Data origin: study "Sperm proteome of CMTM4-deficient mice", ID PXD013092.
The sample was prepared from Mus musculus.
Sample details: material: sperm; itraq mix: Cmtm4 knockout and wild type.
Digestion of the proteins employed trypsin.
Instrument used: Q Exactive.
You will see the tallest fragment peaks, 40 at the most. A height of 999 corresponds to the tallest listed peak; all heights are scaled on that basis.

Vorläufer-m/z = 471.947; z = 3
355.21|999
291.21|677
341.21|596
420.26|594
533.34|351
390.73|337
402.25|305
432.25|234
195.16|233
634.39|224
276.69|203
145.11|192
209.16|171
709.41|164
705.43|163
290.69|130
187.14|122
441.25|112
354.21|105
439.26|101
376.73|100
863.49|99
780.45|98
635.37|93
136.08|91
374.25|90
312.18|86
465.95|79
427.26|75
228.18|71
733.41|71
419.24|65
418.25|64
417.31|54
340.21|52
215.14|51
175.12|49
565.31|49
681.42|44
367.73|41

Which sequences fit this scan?
  (+144.10)-K(+144.10)YEATLEK(+144.10) 99%

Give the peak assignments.
imm Y = 136.08; tag ion = 145.11; TL-28 internal = 187.14; b(1)^2 = 209.16; TL internal = 215.14; b(2)^2 = 290.69; y(1) = 291.21; b(3)^2 = 355.21; b(4)^2 = 390.73; y(2)-18 = 402.25; b(1) = 417.31; y(2) = 420.26; b(5)-18^2 = 432.25; b(5)^2 = 441.25; parent-18^3 = 465.95; y(3) = 533.34; y(4) = 634.39; a(3) = 681.42; y(5) = 705.43; b(3) = 709.41; b(4) = 780.45; b(5)-18 = 863.49

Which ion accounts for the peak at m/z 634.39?
m/z 634.39 is labelled y(4), which refers to the last 4 residues (TLEK), charge 1+.

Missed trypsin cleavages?
Number missed: 1, directly after K1.

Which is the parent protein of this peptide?
Albumin (Alb, P07724), residues 376 to 383.

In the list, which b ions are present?
b1, b2, b3, b4 and b5.